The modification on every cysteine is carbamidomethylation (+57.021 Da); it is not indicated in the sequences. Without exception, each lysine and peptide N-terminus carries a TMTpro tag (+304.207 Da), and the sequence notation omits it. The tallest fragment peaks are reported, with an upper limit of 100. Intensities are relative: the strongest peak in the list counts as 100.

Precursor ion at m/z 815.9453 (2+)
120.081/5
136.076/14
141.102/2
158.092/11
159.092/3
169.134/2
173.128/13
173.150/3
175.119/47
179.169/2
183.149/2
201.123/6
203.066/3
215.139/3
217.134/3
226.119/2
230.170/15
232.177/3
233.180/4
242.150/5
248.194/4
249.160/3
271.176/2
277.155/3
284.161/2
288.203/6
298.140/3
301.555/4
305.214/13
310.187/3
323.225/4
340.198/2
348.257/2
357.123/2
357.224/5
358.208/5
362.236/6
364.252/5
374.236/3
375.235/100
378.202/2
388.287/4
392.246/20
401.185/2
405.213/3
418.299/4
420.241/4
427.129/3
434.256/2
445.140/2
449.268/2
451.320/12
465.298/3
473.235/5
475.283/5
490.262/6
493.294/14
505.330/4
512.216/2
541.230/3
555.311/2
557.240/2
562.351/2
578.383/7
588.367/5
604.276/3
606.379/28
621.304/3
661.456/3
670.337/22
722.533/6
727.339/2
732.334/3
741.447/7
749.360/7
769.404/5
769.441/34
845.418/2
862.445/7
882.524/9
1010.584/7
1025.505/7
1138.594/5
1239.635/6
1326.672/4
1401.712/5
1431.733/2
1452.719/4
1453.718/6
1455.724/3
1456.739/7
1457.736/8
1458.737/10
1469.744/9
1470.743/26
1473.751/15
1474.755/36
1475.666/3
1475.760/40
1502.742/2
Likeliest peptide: STLYLQMDSLR [99%]
Mods: only the fixed ones
Matched intensity: 56%
Bonds covered: 10 of 10
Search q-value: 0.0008
Measured neutral mass: 1629.876 Da
Labelled peaks: y3 (375.235), y1 (175.119), b4 (769.441), b3 (606.379), b1 (392.246), imm(Y) (136.076), b2 (493.294), cleaved tag (305.214), int SL-CO (173.128), y1-NH3 (158.092), b5 (882.524), a3 (578.383), a4 (741.447), y6 (749.360), y8 (1025.505), y7 (862.445), b6 (1010.584), int SL (201.123), y2 (288.203), y4 (490.262), y10 (1239.635), b3-H2O (588.367), int LQ (242.150), a1 (364.252), y3-NH3 (358.208), b2-H2O (475.283), y4-NH3 (473.235), y9 (1138.594), y3-H2O (357.224), y5 (621.304), int LY-CO (249.160), int YLQ (405.213), int DS (203.066), int TL (215.139), int LY (277.155), y6-NH3 (732.334), a2 (465.298), y5-NH3 (604.276), y2-NH3 (271.176), y7-NH3 (845.418), int TLY (378.202)

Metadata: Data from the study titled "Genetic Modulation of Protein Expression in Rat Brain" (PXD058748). This one is from Rattus norvegicus. Sample details: material: whole brain. Proteins were cut into peptides with trypsin. Instrument: Orbitrap Fusion, HCD.